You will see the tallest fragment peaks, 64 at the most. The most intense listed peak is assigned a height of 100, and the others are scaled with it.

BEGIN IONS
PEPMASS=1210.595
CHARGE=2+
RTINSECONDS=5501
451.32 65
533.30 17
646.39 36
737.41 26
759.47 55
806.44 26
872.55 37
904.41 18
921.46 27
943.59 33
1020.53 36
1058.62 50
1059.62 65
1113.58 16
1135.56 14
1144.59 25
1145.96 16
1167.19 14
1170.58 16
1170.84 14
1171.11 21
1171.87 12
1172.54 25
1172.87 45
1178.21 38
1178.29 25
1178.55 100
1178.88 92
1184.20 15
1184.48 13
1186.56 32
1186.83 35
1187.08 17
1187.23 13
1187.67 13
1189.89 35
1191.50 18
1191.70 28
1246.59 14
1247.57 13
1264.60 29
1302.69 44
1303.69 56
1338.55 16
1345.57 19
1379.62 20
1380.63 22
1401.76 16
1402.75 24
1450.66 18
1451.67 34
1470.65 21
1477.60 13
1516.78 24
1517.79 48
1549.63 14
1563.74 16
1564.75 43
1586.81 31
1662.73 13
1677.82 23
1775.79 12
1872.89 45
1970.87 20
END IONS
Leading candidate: [+304.2071]-NNIILADEDVDS[+79.9663]GNDK[+304.2071] (99%)
Modifications: a TMTpro tag on the N-terminus, phosphorylation on S12 and a TMTpro tag on K16
Theoretical neutral mass: 2419.1765 Da
Cleavages seen: 11 of 15
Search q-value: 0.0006
Source protein: Uncharacterized protein (PF3D7_0704000, C0H4K3)
Taxon: Plasmodium falciparum
Peak annotations: 1059.62 -> b7 13C | 451.32 -> y1 | 1303.69 -> b9 13C | 759.47 -> b4 | 1058.62 -> b7 | 1302.69 -> b9 | 872.55 -> b5 | 646.39 -> b3 | 1020.53 -> y7-H3PO4 | 943.59 -> b6 | 1264.60 -> y9-H3PO4 | 921.46 -> y6-H3PO4 | 737.41 -> y4 | 806.44 -> y5-H3PO4 | 1516.78 -> b11 | 1402.75 -> b10 13C | 1380.63 -> y10-H3PO4 13C | 1379.62 -> y10-H3PO4 | 1450.66 -> y11-H3PO4 | 904.41 -> y5 | 533.30 -> b2 | 1401.76 -> b10 | 1563.74 -> y12-H3PO4 | 1135.56 -> y8-H3PO4 | 1477.60 -> y10

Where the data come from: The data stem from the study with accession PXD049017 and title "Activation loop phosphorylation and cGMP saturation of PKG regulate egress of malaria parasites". The sample was prepared from Plasmodium falciparum 3D7. Experimental condition: strain: 3D7; material: schizonts; treatment: compound 2 for 2 h then washout for 15 min; extract: phosphopeptides (SMOAC TiO2 and Fe-NTA), high pH reversed-phase fraction; tmt mix: PKG-GFP control, pkg T695A and pkg T695E lines (rapamycin treated), 3 biological x 2 technical replicates; fraction: 4. Peptides were generated by digestion with trypsin. MS2 spectra: CID, acquired on Orbitrap Eclipse.